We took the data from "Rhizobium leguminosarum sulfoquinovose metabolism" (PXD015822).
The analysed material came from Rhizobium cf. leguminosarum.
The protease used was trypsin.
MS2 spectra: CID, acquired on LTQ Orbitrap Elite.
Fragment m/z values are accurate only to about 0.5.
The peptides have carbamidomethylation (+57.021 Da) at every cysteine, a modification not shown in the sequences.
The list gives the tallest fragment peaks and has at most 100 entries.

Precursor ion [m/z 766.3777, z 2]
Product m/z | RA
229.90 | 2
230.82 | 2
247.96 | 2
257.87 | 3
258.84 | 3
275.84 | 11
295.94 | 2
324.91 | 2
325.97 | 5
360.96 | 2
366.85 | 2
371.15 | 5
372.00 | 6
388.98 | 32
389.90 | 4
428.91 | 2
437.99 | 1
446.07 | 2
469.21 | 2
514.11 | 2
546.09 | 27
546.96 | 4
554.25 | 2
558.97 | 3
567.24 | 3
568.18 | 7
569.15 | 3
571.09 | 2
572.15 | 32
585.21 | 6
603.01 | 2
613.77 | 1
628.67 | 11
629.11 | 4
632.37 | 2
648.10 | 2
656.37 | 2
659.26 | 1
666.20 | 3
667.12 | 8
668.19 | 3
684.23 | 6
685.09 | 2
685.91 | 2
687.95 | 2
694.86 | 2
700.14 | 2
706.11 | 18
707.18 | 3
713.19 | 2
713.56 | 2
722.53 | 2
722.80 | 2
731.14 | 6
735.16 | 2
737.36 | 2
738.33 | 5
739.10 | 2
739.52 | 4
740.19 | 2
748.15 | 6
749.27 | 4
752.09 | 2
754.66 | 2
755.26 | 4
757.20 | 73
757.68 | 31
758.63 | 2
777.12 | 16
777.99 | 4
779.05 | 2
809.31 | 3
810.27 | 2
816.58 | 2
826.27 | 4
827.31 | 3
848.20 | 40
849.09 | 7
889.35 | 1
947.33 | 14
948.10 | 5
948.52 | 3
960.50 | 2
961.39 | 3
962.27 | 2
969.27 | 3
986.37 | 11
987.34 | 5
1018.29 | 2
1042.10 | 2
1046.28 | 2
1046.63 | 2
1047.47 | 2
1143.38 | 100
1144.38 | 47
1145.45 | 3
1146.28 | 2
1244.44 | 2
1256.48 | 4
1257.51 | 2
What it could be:
1. QFIPVVAACPGCGR (0.99)
Formula: C66H106N20O18S2; Mass error: -1.8 ppm; Share of listed intensity explained: 75%; Order not shown by the fragments: Q1-F2, P4-V5, P10-R14
Assigned peaks:
- b2+, 275.84
- b3-H2O+, 371.15
- b3-NH3+, 372.00
- b3+ or y7++, 388.98
- y5+, 546.09
- y5+ isotope, 546.96
- b5-H2O+, 567.24
- b5-NH3+, 568.18
- b5-NH3+ isotope, 569.15
- y11++, 572.15
- b5+, 585.21
- y12++, 628.67
- b6-H2O+, 666.20
- b6-NH3+, 667.12
- b6-NH3+ isotope, 668.19
- b6+, 684.23
- b6+ isotope, 685.09
- y6+, 706.11
- y6+ isotope, 707.18
- b7-NH3+, 738.33
- b7+, 755.26
- prec-H2O++, 757.20
- y7+, 777.12
- y7+ isotope, 777.99
- b8-NH3+, 809.31
- b8-NH3+ isotope, 810.27
- b8+, 826.27
- y8+, 848.20
- y8+ isotope, 849.09
- y9+, 947.33
- b9-NH3+, 969.27
- b9+, 986.37
- b9+ isotope, 987.34
- y11+, 1143.38
- y11+ isotope, 1144.38
- y12+, 1256.48
- y12+ isotope, 1257.51